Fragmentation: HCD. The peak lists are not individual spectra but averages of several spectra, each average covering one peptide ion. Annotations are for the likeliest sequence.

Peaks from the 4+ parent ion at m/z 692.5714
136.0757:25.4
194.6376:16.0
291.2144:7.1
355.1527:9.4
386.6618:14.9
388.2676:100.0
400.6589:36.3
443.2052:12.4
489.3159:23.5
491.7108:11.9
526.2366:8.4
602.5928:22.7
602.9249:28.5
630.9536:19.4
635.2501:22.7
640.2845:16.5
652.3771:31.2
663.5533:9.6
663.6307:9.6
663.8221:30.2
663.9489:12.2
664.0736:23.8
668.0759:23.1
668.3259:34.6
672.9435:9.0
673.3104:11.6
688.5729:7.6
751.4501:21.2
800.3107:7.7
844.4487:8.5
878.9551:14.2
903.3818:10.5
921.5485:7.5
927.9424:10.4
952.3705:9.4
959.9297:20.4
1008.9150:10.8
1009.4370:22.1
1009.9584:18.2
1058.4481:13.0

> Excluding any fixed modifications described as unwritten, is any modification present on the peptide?
Yes - an iTRAQ 4-plex tag on the N-terminus, carbamidomethylation on C5, phosphorylation on S7 and an iTRAQ 4-plex tag on K21.

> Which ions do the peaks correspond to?
291.2144 y1 +K(+144.10)
388.2676 y2 +P
194.6376 y2^2
489.3159 y3 +T
652.3771 y4 +Y
751.4501 y5 +V
921.5485 y7 +GI
844.4487 y14^2
927.9424 y15^2 +S(+79.97)
526.2366 b3 +(+144.10)-DHE
640.2845 b4 +N
800.3107 b5 +C(+57.02)
400.6589 b5^2
952.3705 b15^2
635.2501 b15^3
1008.9150 b16^2 +I
672.9435 b16^3
1058.4481 b17^2 +V
878.9551 y15-H3PO4^2
491.7108 b7-H3PO4^2
903.3818 b15-H3PO4^2
959.9297 b16-H3PO4^2
668.0759 precursor-H3PO4^4
136.0757 Y immonium
668.3259 precursor-H3PO4^4+i

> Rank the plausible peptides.
(+144.10)-DHENC(+57.02)IS(+79.97)GEDITHNGIVYTPK(+144.10) - fairly high; else (+144.10)-DHENC(+57.02)ISGEDIT(+79.97)HNGIVYTPK(+144.10) - very low
Too few site-determining ions to place the modification firmly.

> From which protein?
Pregnancy zone protein (Pzp, Q61838), residues 638 to 658.

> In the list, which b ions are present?
b3, b4, b5, b15, b16 and b17.

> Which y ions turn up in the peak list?
y1, y2, y3, y4, y5, y7, y14 and y15.

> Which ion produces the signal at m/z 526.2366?
At m/z 526.2366 the ion is b3, which denotes the first 3 residues (DHE), charge 1+.